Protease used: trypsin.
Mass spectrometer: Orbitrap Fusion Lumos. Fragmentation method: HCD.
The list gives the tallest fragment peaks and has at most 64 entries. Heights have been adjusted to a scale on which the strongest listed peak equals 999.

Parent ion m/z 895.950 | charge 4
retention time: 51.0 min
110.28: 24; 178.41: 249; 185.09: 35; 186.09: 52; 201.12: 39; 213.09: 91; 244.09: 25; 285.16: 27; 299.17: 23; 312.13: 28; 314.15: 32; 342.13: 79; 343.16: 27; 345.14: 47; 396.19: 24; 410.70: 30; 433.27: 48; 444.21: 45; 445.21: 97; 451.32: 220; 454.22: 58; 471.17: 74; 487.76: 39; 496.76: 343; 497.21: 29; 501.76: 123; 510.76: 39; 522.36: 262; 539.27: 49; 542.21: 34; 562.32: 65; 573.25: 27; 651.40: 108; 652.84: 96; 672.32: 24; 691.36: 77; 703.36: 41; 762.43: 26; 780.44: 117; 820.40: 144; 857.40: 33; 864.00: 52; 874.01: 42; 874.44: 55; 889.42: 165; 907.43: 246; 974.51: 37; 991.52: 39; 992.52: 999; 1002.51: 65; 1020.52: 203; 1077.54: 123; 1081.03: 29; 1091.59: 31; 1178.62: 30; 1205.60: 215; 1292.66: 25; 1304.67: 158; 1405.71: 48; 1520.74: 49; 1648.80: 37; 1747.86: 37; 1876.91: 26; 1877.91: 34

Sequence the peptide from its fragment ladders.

The precursor at m/z 895.950, charge 4+, has a neutral mass of 3579.771 Da.

Reading from the C-terminal end, the y series starts at water plus a proton (19.018):
y1 451.32: +432.30 = K(+304.21)
y2 522.36: +71.04 = A
y3 651.40: +129.04 = E
y4 780.44: +129.04 = E
y6 992.52: +212.08 = perhaps D + P (order unknown)
y7 1091.59: +99.07 = V
y8 1178.62: +87.03 = S
y9 1292.66: +114.04 = N
The gap from the last y ion to the whole peptide (MH+) is 2288.12, which corresponds to residues left unassigned

b series, N-terminal residue first, counted from a proton (1.007):
b1 433.27: +432.26 = Q with the terminal +304.21
b2 562.32: +129.05 = E
b3 691.36: +129.04 = E
b4 820.40: +129.04 = E
b5 907.43: +87.03 = S
b6 1020.52: +113.09 = L/I
b7 1077.54: +57.02 = G
b8 1205.60: +128.06 = Q
b9 1304.67: +99.07 = V
b10 1405.71: +101.04 = T
b11 1520.74: +115.03 = D
b12 1648.80: +128.06 = Q
b13 1747.86: +99.06 = V
b14 1876.91: +129.05 = E

The complement of y 1292.66 lies 412.22 from b 1876.91: residues left unassigned

From these steps alone: (tmtpro)-QEEESLGQVTDQVE(412.22 Da)NSV(212.08 Da)EEAK(tmtpro). L stands for leucine or isoleucine, which have the same mass.

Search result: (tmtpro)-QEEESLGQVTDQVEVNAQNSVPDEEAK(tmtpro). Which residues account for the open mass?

412.22: VNAQ, 412.207 by calculation
212.08: PD, 212.080 by calculation
The peptide's calculated mass is 3579.767 Da.

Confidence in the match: almost certain
Identified fragments: 451.32 -> y1; 522.36 -> y2; 651.40 -> y3; 780.44 -> y4; 992.52 -> y6; 496.76 -> y6 2+; 1091.59 -> y7; 1178.62 -> y8; 1292.66 -> y9; 433.27 -> b1; 562.32 -> b2; 691.36 -> b3; 820.40 -> b4; 907.43 -> b5; 1020.52 -> b6; 1077.54 -> b7; 1205.60 -> b8; 1304.67 -> b9; 1405.71 -> b10; 1520.74 -> b11; 1648.80 -> b12; 1747.86 -> b13; 1876.91 -> b14; 762.43 -> y4-H2O; 974.51 -> y6-H2O; 487.76 -> y6-H2O 2+; 889.42 -> b5-H2O; 1002.51 -> b6-H2O; 185.09 -> int PD-CO; 186.09 -> int GQ; 201.12 -> int SL; 213.09 -> int PD; 244.09 -> int DQ; 285.16 -> int GQV; 299.17 -> int LGQ; 314.15 -> int NAQ; 342.13 -> int PDE; 343.16 -> int DQV; 345.14 -> int TDQ; 444.21 -> int QVTD; 471.17 -> int PDEE; 542.21 -> int PDEEA; 1877.91 -> b14 iso1